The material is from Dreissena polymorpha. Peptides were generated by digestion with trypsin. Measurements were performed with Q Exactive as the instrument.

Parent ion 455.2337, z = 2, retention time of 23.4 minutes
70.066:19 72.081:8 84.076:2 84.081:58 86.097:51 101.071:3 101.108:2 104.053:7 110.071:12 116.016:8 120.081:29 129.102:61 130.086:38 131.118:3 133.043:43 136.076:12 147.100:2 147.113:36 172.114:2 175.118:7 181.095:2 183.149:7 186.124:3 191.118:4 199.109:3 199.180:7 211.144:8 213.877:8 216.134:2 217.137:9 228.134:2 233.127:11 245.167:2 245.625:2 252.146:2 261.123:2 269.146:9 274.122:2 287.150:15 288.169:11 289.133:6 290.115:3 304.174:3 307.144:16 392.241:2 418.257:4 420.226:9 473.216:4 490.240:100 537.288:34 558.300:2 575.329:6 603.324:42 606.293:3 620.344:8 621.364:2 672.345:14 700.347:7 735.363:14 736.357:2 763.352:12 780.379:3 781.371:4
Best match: FRADLC[Carbamidomethyl]K [firm, 98%]
PTMs: carbamidomethylation on C6
Calculated mass: 908.4538 Da
Precursor mass error: -1.1 ppm
Share of listed intensity explained: 68%
Cleavages seen: 4 of 6
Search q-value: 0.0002
Order not shown by the fragments: F1-R2, A3-D4
Peak labels:
imm K-17: 84.081
imm L/I: 86.097
imm K: 101.108
imm F: 120.081
y1-18: 129.102
y1-17: 130.086
imm C(cam): 133.043
y1: 147.113
b4^2: 245.625
int(LC[Carbamidomethyl]): 274.122
b2-17: 287.150
y2-18: 289.133
y2-17: 290.115
b2: 304.174
y2: 307.144
y3: 420.226
b4-17: 473.216
b4: 490.240
a5: 575.329
b5: 603.324
y5: 606.293
a6: 735.363
b6: 763.352